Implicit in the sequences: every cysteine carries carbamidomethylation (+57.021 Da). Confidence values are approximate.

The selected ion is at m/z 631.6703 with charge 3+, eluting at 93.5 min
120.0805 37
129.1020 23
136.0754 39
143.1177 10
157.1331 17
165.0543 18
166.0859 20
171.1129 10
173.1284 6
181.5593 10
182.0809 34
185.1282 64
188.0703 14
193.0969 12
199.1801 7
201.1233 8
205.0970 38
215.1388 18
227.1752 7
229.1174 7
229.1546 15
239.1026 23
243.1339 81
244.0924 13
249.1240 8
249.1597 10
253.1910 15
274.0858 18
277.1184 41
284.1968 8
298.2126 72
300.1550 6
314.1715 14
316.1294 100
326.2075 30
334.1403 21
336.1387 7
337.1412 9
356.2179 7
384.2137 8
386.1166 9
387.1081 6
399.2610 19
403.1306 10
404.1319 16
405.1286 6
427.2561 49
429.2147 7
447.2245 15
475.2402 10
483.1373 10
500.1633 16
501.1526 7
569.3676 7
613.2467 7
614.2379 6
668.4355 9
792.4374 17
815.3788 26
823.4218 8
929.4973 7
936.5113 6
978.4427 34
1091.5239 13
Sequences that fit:
1) KIIDVVKTGIEQGSDAGY [0.90]
Mods: none | Formula: C83H137N21O29 | Error: -0.0 ppm | Matched intensity: 13% | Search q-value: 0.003 | Protein match: Trifunctional enzyme subunit alpha, mitochondrial (HADHA, P40939) | Residues: 303-320 | Observed mass: 1891.989 Da | Order not fixed by the main ion series: K1-V5, K7-D15
Explained peaks: 136.0754 (Imm-Y), 182.0809 (y1), 239.1026 (y2), 326.2075 (b6-NH3²⁺), 569.3676 (b5), 668.4355 (b6), 792.4374 (b15²⁺)

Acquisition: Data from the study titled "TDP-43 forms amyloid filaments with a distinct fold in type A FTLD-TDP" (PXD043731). Sampled organism(s): Homo sapiens. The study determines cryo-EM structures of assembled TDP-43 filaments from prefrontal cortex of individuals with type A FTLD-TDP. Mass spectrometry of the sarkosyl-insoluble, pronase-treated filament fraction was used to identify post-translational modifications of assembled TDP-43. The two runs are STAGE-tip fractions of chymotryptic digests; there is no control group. Peptides were produced with chymotrypsin as the protease. The spectra come from Orbitrap Eclipse, and fragmentation was by HCD.